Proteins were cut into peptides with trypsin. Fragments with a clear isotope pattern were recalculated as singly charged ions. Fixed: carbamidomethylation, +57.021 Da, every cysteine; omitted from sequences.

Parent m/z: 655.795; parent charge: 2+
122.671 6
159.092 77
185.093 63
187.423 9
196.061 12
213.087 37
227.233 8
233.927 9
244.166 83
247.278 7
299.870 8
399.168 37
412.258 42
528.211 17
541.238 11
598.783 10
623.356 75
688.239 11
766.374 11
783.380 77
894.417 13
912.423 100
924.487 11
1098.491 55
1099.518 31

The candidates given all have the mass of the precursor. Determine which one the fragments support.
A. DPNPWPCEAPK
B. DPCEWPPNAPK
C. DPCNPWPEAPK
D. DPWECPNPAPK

Candidate D.

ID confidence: 99%
Annotated peaks: 912.423 (y8), 244.166 (y2), 783.380 (y7), 159.092 (W immonium), 623.356 (y6), 185.093 (a2), 1098.491 (y9), 412.258 (y4), 213.087 (b2), 399.168 (b3), 528.211 (b4), 894.417 (y8-H2O), 688.239 (b5), 541.238 (y9-NH3++)